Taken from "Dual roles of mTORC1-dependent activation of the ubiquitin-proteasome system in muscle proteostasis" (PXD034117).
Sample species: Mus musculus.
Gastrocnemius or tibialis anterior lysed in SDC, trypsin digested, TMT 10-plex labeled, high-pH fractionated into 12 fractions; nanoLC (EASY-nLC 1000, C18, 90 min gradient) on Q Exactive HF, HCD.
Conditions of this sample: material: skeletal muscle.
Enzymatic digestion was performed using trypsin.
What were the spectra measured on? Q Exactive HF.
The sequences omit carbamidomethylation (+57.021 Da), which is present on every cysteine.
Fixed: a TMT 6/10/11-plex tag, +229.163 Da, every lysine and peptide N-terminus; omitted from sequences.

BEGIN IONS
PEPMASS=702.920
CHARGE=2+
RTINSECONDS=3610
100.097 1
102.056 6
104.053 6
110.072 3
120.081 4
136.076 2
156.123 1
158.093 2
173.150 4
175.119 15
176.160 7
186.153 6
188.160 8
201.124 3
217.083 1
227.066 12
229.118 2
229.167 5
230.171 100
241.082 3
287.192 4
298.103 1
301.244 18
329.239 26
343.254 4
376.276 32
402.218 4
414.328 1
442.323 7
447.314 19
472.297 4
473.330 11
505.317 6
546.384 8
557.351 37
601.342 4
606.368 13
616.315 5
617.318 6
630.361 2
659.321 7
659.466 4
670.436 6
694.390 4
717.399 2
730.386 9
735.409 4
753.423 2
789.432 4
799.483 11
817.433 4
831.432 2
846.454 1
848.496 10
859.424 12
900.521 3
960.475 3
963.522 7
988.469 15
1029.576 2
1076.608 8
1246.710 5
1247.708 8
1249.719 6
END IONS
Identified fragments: 230.17 = cleaved tag | 557.35 = b3 | 376.28 = y1 | 329.24 = b1 | 301.24 = a1 | 606.37 = y3 | 799.48 = b5 | 848.50 = y5 | 1076.61 = y7 | 442.32 = b2 | 963.52 = y6 | 102.06 = Imm-E | 670.44 = b4 | 505.32 = y2 | 735.41 = y4 | 900.52 = b6 | 1029.58 = b7 | 717.40 = y4-H2O | 414.33 = a2
Putative IDs:
1. VLDLETEK: 90%
Chemical formula: C57[13C]8H111N11[15N]2O20
Matched intensity: 55%
Bond coverage: 7 of 7
Species: Mus musculus
Observed mass: 1403.825 Da
Stretches of unproven order: none